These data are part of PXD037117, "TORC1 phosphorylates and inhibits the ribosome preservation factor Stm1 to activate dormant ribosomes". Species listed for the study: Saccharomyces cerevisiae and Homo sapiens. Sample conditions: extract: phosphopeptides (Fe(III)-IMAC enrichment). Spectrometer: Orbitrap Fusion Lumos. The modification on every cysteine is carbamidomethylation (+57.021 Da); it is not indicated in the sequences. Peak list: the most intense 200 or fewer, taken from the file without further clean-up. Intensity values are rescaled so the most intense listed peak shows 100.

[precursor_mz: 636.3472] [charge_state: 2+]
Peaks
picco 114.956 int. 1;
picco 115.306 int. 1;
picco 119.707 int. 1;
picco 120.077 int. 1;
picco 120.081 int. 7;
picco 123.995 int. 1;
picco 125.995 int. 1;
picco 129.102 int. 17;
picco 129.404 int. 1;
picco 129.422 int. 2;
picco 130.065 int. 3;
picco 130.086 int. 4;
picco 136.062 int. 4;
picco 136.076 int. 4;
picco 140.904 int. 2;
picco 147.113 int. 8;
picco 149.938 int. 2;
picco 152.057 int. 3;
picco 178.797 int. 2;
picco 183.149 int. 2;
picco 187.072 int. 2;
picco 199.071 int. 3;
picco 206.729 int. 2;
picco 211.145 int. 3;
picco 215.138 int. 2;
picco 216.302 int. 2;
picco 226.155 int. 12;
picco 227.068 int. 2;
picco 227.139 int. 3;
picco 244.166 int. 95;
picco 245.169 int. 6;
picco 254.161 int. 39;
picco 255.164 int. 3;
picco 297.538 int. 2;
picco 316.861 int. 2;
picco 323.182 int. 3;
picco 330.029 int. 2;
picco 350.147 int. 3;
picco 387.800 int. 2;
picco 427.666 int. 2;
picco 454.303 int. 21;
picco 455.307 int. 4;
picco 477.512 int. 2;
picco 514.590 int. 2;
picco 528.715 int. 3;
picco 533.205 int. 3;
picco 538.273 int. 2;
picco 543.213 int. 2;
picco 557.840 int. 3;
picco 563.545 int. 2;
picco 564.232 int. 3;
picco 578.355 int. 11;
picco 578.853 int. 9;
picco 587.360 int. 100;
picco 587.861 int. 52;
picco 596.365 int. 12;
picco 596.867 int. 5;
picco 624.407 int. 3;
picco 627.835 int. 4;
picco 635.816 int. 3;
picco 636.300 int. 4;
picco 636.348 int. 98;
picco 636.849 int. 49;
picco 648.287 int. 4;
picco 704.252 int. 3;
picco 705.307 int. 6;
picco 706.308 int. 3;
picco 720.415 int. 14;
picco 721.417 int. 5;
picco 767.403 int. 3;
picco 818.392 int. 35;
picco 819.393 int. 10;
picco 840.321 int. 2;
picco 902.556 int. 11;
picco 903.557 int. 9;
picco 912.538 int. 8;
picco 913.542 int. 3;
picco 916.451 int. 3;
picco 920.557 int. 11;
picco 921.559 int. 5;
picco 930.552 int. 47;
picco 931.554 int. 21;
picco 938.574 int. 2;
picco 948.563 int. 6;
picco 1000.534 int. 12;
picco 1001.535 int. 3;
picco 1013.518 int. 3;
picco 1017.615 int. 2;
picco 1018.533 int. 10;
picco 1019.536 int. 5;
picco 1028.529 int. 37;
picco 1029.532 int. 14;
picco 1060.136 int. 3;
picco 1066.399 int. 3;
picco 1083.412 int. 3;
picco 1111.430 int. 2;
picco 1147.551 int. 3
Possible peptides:
1. RPS[+79.9663]NIGLPLPK	confident, 99%
Formula: C54H95N16O17P
Monoisotopic mass: 1270.6799 Da
Backbone bonds with an ion: 6 of 10
Order not fixed by the main ion series: R1-P2, S3-I5, P8-L9
Annotated peaks:
147.113	y1
244.166	y2
454.303	y4
624.407	y6
1018.533	y9
254.161	b2
648.287	b5
705.307	b6
818.392	b7
1028.529	b9
129.102	y1-H2O
130.086	y1-NH3
226.155	y2-H2O
227.139	y2-NH3
920.557	y9-H3PO4
1017.615	y10-H3PO4
323.182	b3-H3PO4
720.415	b7-H3PO4
930.552	b9-H3PO4
1000.534	a9
587.360	precursor-H3PO4(2+)
627.835	precursor-NH3(2+)
636.348	precursor(2+)
183.149	int. LP-CO
211.145	int. LP
245.169	y2 isotope
255.164	b2 isotope
455.307	y4 isotope
587.861	precursor-H3PO4(2+) isotope
636.849	precursor(2+) isotope
706.308	b6 isotope
721.417	b7-H3PO4 isotope
819.393	b7 isotope
921.559	y9-H3PO4 isotope
931.554	b9-H3PO4 isotope
1001.535	a9 isotope
1019.536	y9 isotope
1029.532	b9 isotope